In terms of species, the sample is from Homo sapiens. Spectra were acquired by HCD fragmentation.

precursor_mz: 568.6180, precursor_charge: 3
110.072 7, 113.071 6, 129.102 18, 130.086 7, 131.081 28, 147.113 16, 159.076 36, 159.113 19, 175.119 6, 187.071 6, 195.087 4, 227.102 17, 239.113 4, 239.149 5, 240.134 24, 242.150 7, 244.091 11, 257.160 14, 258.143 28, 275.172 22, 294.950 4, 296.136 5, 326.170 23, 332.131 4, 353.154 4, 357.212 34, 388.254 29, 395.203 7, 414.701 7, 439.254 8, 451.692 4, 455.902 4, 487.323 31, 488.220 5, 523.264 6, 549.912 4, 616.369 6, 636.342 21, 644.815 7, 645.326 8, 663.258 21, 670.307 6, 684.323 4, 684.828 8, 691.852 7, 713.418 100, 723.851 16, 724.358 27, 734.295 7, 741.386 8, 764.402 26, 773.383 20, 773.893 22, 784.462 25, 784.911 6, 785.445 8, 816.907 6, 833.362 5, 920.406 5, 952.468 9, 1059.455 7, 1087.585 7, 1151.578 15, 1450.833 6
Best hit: ASVGTHGYM[Oxidation]APEVLQK (0.99)
PTMs: oxidation on M9 | Theoretical neutral mass: 1702.8349 Da | Explained intensity: 71% | Backbone bonds with an ion: 12 of 15 | Measured neutral mass: 1702.832 Da
Peak annotations:
110.072  imm H
129.102  y1-H2O
130.086  y1-NH3
131.081  a2
147.113  y1
159.076  b2
195.087  internal-HG
227.102  internal-PE
239.113  internal-TH
240.134  b3-H2O
242.150  internal-LQ
257.160  y2-H2O
258.143  b3
275.172  y2
296.136  internal-GTH
326.170  internal-PEV
353.154  internal-GTHG
357.212  y6^2
388.254  y3
395.203  internal-VGTH
439.254  internal-PEVL
451.692  b9-H2O^2
487.323  y4
616.369  y5
644.815  y11^2
691.852  y13-CH4SO^2
713.418  y6
723.851  y13^2
724.358  y13^2 iso1
741.386  y14-CH4SO^2
773.383  y14^2
784.462  y7
784.911  y15-CH4SO^2
816.907  y15^2
920.406  b9
1151.578  y10